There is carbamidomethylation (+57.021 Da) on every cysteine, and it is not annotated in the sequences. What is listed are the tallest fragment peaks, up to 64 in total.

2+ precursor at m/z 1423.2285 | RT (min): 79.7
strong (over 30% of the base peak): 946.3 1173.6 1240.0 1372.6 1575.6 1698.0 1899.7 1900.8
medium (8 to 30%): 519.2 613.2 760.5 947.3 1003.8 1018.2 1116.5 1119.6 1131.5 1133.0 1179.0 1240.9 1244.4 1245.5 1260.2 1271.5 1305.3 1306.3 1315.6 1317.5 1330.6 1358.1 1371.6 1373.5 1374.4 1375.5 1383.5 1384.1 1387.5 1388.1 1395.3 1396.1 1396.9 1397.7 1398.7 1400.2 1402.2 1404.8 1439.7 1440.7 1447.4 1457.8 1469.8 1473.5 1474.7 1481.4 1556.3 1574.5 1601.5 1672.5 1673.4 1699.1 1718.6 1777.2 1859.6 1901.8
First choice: AAEEVIFGEPEVTTGAAGDLQQITSLAK [90%]
Mods: none
Molecular formula: C124H201N31O45
Calculated mass: 2844.4393 Da
Matched intensity: 44%
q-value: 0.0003
Observed mass: 2844.442 Da
Residues the ladder does not order: A2-I6, F7-E9, P10-V12, T13-G15, D19-I23, T24-K28
Interpreted peaks:
y5	519.2
y10	1116.5
y12 +AG	1244.4
y13 +A	1315.6
y16 +TTG	1574.5
y19 +PEV	1899.7
y27++	1387.5
b6	613.2
b9 +FGE	946.3
b12 +PEV	1271.5
b16	1601.5
b17 +A	1672.5
y11 or y23++	1173.6
y14 or b13	1372.6
b14 or y15	1473.5
b9 iso1	947.3
y12 iso1	1245.5
y16 iso1	1575.6
y19 iso1	1900.8

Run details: The enzyme used for digestion was trypsin. MS2 fragmentation method: CID. Low-resolution MS/MS; allow 0.5 m/z on fragment masses.